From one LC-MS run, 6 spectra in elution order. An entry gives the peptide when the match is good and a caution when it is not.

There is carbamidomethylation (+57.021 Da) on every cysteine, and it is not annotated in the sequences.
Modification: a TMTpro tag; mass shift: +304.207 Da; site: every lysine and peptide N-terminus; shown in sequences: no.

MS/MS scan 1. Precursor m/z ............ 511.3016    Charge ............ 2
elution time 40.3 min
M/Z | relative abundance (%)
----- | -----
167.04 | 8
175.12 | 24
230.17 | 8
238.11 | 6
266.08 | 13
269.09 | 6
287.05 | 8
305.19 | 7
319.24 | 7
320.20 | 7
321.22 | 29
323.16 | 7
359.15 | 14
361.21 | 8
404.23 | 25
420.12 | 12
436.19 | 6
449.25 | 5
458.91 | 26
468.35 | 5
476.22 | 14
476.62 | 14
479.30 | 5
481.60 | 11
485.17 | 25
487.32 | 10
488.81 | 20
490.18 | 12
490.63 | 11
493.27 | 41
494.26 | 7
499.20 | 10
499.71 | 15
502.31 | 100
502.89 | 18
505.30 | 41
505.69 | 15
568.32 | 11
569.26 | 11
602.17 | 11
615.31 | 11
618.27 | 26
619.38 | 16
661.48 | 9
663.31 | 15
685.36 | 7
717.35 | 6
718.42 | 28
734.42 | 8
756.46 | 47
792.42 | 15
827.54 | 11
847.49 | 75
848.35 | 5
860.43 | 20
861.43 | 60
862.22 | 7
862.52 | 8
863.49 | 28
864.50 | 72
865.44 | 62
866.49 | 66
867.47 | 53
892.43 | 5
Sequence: VLSGGER, probability 50%
Measured neutral mass: 1020.589 Da
Peak labels: 502.31: parent-H2O^2; 847.49: b6; 505.30: y5; 718.42: b5; 618.27: y6; 404.23: b1; 175.12: y1; 487.32: y5-H2O; 661.48: b4; 361.21: y3; 287.05: y2-NH3; 848.35: b6 iso1

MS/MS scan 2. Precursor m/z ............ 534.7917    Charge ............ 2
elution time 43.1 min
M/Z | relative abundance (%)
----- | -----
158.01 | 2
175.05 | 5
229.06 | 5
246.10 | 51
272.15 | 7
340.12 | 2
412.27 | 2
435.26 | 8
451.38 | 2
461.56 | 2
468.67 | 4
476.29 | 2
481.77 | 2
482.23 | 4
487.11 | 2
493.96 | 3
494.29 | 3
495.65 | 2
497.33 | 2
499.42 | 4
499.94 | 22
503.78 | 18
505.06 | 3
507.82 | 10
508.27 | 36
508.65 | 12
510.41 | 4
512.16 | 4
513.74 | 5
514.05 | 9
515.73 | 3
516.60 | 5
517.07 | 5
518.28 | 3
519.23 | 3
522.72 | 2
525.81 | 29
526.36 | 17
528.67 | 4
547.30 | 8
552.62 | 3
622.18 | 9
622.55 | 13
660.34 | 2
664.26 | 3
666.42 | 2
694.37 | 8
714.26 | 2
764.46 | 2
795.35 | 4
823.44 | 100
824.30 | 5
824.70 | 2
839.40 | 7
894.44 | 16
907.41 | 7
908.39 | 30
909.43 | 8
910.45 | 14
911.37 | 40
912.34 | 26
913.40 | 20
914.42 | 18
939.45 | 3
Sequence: GNAFEAR, probability 45%
Measured neutral mass: 1067.569 Da
Peak labels: 823.44: b5; 246.10: y2; 525.81: parent-H2O^2; 894.44: b6; 694.37: b4; 547.30: b3; 824.30: b5 iso1; 175.05: y1; 229.06: y2-NH3; 158.01: y1-NH3; 476.29: b2

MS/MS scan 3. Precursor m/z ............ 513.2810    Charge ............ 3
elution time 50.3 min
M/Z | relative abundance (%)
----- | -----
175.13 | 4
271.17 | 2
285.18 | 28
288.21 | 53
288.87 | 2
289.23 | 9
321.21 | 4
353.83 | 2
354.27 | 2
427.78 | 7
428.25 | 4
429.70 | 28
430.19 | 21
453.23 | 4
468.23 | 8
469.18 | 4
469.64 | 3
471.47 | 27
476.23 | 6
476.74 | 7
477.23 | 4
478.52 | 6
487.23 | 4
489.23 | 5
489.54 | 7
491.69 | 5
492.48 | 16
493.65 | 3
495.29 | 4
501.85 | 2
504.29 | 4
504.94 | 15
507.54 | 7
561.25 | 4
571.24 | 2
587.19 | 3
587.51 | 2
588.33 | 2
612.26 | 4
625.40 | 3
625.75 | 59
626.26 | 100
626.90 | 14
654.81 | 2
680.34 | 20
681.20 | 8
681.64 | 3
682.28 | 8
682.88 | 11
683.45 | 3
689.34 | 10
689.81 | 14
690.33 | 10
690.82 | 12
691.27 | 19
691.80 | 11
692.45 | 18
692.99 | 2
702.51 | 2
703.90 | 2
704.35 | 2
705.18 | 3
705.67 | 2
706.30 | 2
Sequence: YPDRDAVELR, probability 90%
Cleavages seen: 5 of 9; Source protein: Histidinol-phosphate aminotransferase (hisC, A0A291Q5Q3); Organism: Streptomyces formicae; Measured neutral mass: 1536.821 Da
Peak labels: 626.26: b8^2; 288.21: y2; 285.18: y5-H2O^2; 429.70: y7^2; 680.34: b3; 681.20: b3 iso1; 468.23: b1; 175.13: y1; 702.51: y6

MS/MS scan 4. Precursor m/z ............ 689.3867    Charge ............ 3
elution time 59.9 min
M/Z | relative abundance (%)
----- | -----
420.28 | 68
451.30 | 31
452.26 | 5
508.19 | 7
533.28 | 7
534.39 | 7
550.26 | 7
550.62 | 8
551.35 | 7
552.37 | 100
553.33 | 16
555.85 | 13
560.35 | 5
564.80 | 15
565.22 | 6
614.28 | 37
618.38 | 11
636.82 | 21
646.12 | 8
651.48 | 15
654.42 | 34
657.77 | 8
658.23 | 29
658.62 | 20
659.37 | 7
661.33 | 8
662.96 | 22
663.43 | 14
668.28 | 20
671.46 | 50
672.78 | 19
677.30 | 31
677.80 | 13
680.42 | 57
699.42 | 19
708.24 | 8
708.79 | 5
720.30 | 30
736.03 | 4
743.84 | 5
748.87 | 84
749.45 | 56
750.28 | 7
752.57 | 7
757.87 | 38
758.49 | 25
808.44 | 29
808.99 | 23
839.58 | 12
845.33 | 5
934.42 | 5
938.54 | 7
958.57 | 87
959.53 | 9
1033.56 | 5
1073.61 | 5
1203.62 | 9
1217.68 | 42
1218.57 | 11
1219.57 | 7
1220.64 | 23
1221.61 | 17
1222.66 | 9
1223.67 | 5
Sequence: unknown
Measured neutral mass: 2065.138 Da

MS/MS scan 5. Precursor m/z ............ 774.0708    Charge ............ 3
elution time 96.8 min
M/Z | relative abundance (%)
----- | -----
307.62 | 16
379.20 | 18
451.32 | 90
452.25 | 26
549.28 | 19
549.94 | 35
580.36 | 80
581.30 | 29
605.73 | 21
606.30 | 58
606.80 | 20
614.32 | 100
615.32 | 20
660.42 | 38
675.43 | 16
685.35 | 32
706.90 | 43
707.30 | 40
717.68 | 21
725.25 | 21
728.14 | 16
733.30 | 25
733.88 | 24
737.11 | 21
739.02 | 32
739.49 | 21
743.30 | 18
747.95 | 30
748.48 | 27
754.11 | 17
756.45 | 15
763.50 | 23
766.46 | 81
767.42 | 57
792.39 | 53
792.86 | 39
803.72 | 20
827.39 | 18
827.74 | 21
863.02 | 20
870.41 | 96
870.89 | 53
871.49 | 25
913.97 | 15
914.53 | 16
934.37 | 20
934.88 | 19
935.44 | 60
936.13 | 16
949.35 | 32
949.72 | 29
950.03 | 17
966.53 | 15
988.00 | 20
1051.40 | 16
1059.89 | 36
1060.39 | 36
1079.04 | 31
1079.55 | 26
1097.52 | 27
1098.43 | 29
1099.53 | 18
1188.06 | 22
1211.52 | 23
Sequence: no peptide assigned
Measured neutral mass: 2319.191 Da

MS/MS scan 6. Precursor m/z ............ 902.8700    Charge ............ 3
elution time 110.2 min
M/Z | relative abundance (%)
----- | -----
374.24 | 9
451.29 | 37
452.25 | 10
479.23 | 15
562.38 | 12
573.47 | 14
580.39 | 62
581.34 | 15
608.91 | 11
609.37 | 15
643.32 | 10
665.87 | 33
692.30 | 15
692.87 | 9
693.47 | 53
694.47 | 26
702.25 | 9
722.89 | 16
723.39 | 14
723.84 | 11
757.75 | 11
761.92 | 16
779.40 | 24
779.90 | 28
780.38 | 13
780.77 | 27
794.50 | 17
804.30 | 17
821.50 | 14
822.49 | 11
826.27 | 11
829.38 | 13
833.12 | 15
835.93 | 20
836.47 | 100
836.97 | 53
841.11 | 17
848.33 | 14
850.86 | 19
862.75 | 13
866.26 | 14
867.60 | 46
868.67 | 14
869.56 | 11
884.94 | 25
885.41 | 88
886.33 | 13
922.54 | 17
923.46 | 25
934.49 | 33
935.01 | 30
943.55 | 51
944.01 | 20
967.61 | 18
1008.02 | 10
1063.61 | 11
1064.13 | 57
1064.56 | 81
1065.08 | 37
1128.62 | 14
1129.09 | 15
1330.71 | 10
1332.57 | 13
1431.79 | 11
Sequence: no reliable match
Measured neutral mass: 2705.588 Da

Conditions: Organism: Streptomyces formicae. Sample details: material: whole-cell biomass; medium: SFM agar; time: 5 days growth. Protease: trypsin. The measurements used Orbitrap Eclipse as the mass spectrometer and CID for fragmentation. Fragments were measured at unit resolution, so match them within 0.5 m/z.